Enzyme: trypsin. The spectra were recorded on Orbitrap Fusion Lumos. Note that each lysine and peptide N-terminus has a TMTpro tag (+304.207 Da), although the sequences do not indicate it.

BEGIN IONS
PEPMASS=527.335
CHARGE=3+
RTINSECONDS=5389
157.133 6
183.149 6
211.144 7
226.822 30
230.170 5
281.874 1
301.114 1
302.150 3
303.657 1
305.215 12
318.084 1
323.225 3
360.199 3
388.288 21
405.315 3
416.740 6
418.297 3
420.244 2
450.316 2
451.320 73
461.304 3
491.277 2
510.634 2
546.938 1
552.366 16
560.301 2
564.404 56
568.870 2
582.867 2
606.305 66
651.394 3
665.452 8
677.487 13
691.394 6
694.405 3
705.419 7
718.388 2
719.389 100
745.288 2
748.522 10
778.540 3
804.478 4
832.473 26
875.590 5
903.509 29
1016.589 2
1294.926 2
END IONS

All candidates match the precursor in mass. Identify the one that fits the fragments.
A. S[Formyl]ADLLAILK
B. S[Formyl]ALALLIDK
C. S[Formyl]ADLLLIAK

Answer: A
Matched fragment ions of the b and y series: 11 for A, 3 for B and 7 for C.

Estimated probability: 90%
Peak annotations:
451.320	y1
564.404	y2
677.487	y3
748.522	y4
420.244	b1
491.277	b2
606.305	b3
719.389	b4
832.473	b5
903.509	b6
1016.589	b7
691.394	a4
804.478	a5
305.215	whole tag